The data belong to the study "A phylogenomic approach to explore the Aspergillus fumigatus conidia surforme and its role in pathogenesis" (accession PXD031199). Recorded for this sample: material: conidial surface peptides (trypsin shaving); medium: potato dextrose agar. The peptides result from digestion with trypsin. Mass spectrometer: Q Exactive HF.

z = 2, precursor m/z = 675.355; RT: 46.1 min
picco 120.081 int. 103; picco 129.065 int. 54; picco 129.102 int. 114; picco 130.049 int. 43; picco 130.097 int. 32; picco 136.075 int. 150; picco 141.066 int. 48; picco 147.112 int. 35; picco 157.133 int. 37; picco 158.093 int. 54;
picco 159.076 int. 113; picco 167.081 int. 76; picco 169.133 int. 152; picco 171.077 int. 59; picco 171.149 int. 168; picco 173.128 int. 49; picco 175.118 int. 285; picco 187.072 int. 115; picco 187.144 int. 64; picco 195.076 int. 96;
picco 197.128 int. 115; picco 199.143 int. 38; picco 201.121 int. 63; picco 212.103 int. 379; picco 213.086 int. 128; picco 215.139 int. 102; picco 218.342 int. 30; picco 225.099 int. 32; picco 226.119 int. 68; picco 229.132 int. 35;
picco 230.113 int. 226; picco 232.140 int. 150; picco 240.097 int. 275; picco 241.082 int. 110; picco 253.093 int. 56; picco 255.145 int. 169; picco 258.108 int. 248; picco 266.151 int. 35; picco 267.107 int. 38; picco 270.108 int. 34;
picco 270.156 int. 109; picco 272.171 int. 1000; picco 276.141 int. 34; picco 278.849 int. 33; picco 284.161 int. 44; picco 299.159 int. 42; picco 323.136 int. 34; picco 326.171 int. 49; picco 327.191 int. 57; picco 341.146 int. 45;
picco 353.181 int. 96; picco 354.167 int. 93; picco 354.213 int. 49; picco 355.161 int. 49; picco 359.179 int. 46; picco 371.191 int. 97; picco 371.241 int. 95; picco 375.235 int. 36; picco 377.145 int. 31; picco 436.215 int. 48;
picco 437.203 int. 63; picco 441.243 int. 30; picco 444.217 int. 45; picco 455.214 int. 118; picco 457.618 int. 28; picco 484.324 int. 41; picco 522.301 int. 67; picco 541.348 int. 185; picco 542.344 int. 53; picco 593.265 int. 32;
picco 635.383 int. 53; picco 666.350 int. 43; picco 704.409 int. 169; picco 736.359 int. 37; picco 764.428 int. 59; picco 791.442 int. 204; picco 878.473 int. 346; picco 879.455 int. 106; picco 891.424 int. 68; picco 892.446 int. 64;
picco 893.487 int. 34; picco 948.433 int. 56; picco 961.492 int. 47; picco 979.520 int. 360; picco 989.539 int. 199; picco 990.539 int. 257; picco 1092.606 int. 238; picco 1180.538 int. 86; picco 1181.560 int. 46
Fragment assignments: 175.118 -> y1 +R, 272.171 -> y2 +P, 371.241 -> y3 +V, 484.324 -> y4 +L, 541.348 -> y5 +G, 704.409 -> y6 +Y, 791.442 -> y7 +S, 878.473 -> y8 +S, 979.520 -> y9 +T, 1092.606 -> y10 +L, 258.108 -> b2 +QE, 371.191 -> b3 +L, 158.093 -> y1-17, 255.145 -> y2-17, 354.213 -> y3-17, 240.097 -> b2-18, 241.082 -> b2-17, 353.181 -> b3-18, 354.167 -> b3-17, 455.214 -> b4-17, 230.113 -> a2, 666.350 -> prec-18^2, 169.133 -> internal-VP-28, 187.144 -> internal-LT-28, 197.128 -> internal-VP, 215.139 -> internal-LT, 136.075 -> imm. Y
Rank 1: QELTSSYGLVPR
Conf.: almost certain, 99%
Modifications: none
Share of listed intensity explained: 54%
Bonds covered: 10 of 11
Measured neutral mass: 1348.695 Da
Cleavage: one end was not made by the enzyme